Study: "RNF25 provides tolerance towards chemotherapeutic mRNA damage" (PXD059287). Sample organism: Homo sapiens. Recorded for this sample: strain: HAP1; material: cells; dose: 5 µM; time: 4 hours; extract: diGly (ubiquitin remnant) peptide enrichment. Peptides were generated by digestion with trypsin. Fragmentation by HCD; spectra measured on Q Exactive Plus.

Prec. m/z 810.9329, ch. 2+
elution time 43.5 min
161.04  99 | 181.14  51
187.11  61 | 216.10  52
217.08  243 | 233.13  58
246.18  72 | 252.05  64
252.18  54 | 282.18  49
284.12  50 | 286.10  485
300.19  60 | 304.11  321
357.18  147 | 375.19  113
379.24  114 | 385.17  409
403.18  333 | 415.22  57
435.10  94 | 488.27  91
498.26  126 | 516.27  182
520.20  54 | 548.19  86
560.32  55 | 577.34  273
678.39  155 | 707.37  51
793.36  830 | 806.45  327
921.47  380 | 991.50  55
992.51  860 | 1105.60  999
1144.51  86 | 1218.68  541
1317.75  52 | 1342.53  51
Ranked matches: {"TDSVIIADQTPTPTR(+6)": "firm"}
Mods: a heavy SILAC label on R15
Elemental formula: C62[13C]6H115N19O26
Monoisotopic mass: 1619.8462 Da
Backbone bonds with an ion: 12 of 14
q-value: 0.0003
Protein: Cyclic AMP-dependent transcription factor ATF-7 (ATF7, P17544)
Position in protein: 42-56
Taxon: Homo sapiens
Order taken from the database: T1-D2, P11-T12
Annotation: 181.14 y1, 282.18 y2, 379.24 y3, 577.34 y5, 678.39 y6, 806.45 y7, 921.47 y8, 992.51 y9, 1105.60 y10, 1218.68 y11, 1317.75 y12, 217.08 b2, 304.11 b3, 403.18 b4, 516.27 b5, 560.32 y5-NH3, 286.10 b3-H2O, 385.17 b4-H2O, 498.26 b5-H2O, 375.19 a4, 488.27 a5, 187.11 int SV, 300.19 int SVI, 415.22 int DSVI